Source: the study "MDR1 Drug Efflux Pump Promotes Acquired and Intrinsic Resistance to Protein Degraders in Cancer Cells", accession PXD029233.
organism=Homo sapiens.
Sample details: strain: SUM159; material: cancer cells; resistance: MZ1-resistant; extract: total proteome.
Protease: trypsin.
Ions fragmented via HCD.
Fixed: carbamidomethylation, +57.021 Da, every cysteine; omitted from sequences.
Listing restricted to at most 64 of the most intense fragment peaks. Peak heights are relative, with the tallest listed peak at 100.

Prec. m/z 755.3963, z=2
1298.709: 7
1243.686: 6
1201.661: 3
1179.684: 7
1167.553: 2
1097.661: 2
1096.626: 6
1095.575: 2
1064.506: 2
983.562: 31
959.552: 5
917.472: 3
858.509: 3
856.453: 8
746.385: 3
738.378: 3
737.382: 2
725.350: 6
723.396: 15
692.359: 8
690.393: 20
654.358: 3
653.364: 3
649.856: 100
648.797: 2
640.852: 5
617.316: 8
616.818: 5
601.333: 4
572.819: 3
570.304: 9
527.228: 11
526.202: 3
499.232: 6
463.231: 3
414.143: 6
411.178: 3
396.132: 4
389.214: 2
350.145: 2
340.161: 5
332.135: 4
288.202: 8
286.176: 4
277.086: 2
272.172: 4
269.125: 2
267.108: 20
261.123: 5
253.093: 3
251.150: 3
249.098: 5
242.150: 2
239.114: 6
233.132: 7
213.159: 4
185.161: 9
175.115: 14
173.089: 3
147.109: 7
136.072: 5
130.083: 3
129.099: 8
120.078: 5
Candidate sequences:
* HEM[+15.9949]LPASLIQAQR [0.90]
Modifications: oxidation on M3 | Elemental formula: C64H108N20O20S | Calculated mass: 1508.7769 Da | Precursor mass error: +0.7 ppm | Share of listed intensity explained: 27% | Backbone bonds with an ion: 3 of 12 | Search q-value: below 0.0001 | Species: Homo sapiens | Neutral mass: 1508.778 Da | Order taken from the database: H1-E2, P5-R13
Peak labels: 983.562 [y(9)]; 1243.686 [y(11)]; 267.108 [b(2)]; 414.143 [b(3)]; 527.228 [b(4)]; 1179.684 [y(11)-CH4SO]; 249.098 [b(2)-H2O]; 350.145 [b(3)-CH4SO]; 396.132 [b(3)-H2O]; 463.231 [b(4)-CH4SO]; 239.114 [a(2)]; 499.232 [a(4)]; 723.396 [precursor-CH4SO^2]; 746.385 [precursor-H2O^2]